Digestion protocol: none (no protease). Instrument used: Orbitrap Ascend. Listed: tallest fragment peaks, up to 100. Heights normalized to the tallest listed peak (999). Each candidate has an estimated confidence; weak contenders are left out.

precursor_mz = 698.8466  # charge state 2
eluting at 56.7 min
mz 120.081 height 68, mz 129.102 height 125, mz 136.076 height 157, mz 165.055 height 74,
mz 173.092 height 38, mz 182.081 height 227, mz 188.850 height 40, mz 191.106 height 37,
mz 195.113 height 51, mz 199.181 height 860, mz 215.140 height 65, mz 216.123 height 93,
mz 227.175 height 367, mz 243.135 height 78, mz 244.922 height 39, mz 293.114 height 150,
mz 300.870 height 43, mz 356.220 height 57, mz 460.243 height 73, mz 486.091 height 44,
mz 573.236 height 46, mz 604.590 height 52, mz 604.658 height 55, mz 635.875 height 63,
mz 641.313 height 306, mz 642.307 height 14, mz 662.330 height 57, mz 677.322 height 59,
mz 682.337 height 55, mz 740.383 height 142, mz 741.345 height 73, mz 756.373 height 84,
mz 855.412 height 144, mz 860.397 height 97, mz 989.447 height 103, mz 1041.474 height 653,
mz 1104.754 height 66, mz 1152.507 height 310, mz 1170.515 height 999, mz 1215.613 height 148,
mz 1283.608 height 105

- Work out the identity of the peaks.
  imm Y = 136.076 | y1 = 182.081 | a2 = 199.181 | int. LE-CO = 215.140 | b2 = 227.175 | int. LE = 243.135 | y2-H2O = 293.114 | b3 = 356.220 | int. KTTE = 460.243 | y5 = 641.313 | y11++ = 642.307 | y6 = 740.383 | b7 = 756.373 | y7 = 855.412 | y9 = 1041.474 | y10-H2O = 1152.507 | y10 = 1170.515 | b11 = 1215.613 | y11 = 1283.608

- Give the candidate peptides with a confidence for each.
  LLEGEDVKTTEY
Confidence: confident

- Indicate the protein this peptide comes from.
  Keratin, type I cytoskeletal 20 (KRT20, P35900), residues 373 to 384.

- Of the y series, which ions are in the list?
  y1, y5, y6, y7, y9, y10 and y11.

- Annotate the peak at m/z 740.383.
  At m/z 740.383: y6, corresponding to the last 6 residues (VKTTEY), charge 1+.